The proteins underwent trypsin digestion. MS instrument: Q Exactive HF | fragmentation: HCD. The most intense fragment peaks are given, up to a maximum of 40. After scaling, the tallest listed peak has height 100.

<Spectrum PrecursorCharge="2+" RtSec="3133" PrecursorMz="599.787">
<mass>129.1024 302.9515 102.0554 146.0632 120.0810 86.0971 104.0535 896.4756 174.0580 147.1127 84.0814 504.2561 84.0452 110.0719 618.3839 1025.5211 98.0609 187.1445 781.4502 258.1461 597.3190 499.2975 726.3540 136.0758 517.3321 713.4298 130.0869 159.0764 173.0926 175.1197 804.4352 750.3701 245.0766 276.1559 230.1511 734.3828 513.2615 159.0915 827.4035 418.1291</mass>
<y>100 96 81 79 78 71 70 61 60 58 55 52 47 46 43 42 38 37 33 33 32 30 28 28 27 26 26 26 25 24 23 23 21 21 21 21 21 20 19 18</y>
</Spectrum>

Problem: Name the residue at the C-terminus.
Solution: Lysine (K).

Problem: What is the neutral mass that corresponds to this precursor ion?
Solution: Take the m/z, subtract 1.00728, multiply what remains by 2, and you get 1197.559 Da.

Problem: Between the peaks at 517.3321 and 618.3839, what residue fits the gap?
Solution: A difference of 101.0518 is observed; it matches threonine (T), residue mass 101.0477.

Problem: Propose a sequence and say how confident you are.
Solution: [Acetyl]-MEDYTKIEK
Assignment confidence: near certain
Not ruled out: nothing close

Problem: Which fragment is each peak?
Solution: {"y1": 147.11, "y2": 276.16, "y4": 517.33, "y5": 618.38, "y6": 781.45, "y7": 896.48, "y8": 1025.52, "y8²⁺": 513.26, "b1": 174.06, "b3": 418.13, "y1-H2O": 129.10, "y1-NH3": 130.09, "y2-H2O": 258.15, "y8-H2O²⁺": 504.26, "a1": 146.06, "internal TK": 230.15, "internal ED": 245.08, "E-H2O immonium": 84.05, "K-NH3 immonium": 84.08, "L/I immonium": 86.10, "E immonium": 102.06, "M immonium": 104.05, "Y immonium": 136.08}

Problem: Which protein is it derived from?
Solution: Cyclin-dependent kinase 1 (CDK1, P06493), residues 1 to 9.

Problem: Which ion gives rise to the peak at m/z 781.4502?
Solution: Assignment for m/z 781.4502: y6, i.e. the last 6 residues (YTKIEK), charge 1+.

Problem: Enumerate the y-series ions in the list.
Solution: y1, y2, y4, y5, y6, y7 and y8.

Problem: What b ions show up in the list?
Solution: b1 and b3.